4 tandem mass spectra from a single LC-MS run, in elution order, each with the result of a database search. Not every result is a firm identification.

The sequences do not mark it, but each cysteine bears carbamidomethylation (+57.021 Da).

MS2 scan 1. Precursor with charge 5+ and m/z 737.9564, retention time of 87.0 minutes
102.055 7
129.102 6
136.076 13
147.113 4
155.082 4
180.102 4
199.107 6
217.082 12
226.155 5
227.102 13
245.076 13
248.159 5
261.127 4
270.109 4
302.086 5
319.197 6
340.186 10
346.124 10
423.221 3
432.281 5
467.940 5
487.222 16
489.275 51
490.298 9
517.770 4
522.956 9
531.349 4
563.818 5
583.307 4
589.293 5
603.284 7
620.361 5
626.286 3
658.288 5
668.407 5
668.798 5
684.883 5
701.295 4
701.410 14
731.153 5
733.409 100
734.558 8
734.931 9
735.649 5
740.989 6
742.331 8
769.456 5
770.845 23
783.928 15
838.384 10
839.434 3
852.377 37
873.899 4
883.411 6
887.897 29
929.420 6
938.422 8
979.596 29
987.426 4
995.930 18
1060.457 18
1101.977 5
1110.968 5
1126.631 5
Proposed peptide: KPEEVGAGDQGHMFGYATDETPELM(+15.99)PLTHVLATK
P(correct): 0.50
Close rivals: KPEDIGAGDQGHMFGYATDETPELM(+15.99)PLTHVLATK (0.45)
Another sequence also explains some of the peaks.
Assigned peaks under the best match: 102.055 is imm. E; 129.102 is y1-H2O; 136.076 is imm. Y; 147.113 is y1; 199.107 is internal TP; 217.082 is internal TD; 226.155 is b2; 227.102 is internal PE; 245.076 is internal DE; 248.159 is y2; 261.127 is internal LM(+15.99); 319.197 is y3; 340.186 is internal PEL; 346.124 is internal TDE; 432.281 is y4; 487.222 is internal PELM(+15.99); 489.275 is y13(3+); 490.298 is y9(2+); 522.956 is y14(3+); 531.349 is y5; 563.818 is y10(2+); 583.307 is b5; 603.284 is b12(2+); 620.361 is y11(2+); 668.407 is y6; 668.798 is b13(2+); 684.883 is y12(2+); 701.410 is y13-CH4SO(2+); 733.409 is y13(2+); 734.558 is p-NH3(5+); 740.989 is b21(3+); 742.331 is b14(2+); 769.456 is y7; 770.845 is b15(2+); 783.928 is y14(2+); 852.377 is b16(2+); 883.411 is b9; 887.897 is b17(2+); 929.420 is b18-H2O(2+); 938.422 is b18(2+); 979.596 is y9; 987.426 is b19-NH3(2+); 995.930 is b19(2+); 1060.457 is b20(2+); 1101.977 is b21-H2O(2+); 1110.968 is b21(2+); 1126.631 is y10

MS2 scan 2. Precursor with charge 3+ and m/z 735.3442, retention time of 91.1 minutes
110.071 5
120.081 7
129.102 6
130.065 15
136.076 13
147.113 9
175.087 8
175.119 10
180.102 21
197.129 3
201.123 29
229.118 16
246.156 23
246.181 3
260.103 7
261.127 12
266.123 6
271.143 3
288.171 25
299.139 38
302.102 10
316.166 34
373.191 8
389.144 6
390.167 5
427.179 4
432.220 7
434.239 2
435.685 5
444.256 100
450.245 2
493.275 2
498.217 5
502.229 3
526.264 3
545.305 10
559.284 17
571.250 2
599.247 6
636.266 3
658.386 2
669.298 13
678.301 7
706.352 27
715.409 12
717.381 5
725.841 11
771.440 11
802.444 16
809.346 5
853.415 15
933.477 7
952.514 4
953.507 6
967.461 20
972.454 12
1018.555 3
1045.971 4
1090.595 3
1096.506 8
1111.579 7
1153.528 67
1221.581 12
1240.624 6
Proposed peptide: IM(+15.99)EIDDHIGCAMSGLIADAR
P(correct): 0.99
Modified residues: oxidation on M2
Calculated mass: 2203.0072 Da
Backbone bonds with an ion: 13 of 19
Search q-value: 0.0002
Assigned peaks: 110.071 is imm. H; 175.119 is y1; 197.129 is b2-CH4SO; 246.156 is y2; 261.127 is b2; 390.167 is b3; 432.220 is y4; 435.685 is b7(2+); 545.305 is y5; 636.266 is b11(2+); 658.386 is y6; 715.409 is y7; 802.444 is y8; 933.477 is y9; 972.454 is y18(2+); 1045.971 is y19(2+); 1221.581 is y12

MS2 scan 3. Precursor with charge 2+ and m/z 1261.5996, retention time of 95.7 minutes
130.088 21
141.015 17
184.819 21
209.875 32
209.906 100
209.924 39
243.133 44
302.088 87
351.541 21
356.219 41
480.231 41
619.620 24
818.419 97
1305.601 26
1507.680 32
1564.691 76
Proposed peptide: ELLVNEM(+15.99)LGTTDENEPLQAMMK
P(correct): 0.90
Modified residues: oxidation on M7
Calculated mass: 2521.1750 Da
Backbone bonds with an ion: 7 of 21
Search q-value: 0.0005
Assigned peaks: 130.088 is y1-NH3; 243.133 is b2; 356.219 is b3; 480.231 is y4; 818.419 is y7; 1305.601 is y11; 1507.680 is y13; 1564.691 is y14

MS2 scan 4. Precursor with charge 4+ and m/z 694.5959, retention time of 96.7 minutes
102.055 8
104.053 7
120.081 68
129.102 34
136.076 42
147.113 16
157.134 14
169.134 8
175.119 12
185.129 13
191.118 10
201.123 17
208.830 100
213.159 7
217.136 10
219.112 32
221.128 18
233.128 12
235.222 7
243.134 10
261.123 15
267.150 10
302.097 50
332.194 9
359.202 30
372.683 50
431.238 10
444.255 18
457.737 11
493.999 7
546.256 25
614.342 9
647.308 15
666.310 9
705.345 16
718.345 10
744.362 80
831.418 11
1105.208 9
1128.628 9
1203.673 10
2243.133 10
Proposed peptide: LKKEDVAFFFLATYGDGEPTDNAAR
P(correct): 0.90
Modified residues: none
Calculated mass: 2774.3552 Da
Backbone bonds with an ion: 6 of 24
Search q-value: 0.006
Assigned peaks: 102.055 is imm. E; 120.081 is imm. F; 136.076 is imm. Y; 175.119 is y1; 302.097 is internal DGE; 332.194 is internal FLA; 372.683 is y7(2+); 431.238 is y4; 546.256 is y5; 614.342 is b5; 647.308 is y6; 744.362 is y7

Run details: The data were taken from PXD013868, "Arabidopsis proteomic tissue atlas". Species of origin: Arabidopsis thaliana. Conditions of this sample: strain: Columbia-0; genotype: wild type. The protease used was trypsin. Acquired on Q Exactive HF with HCD.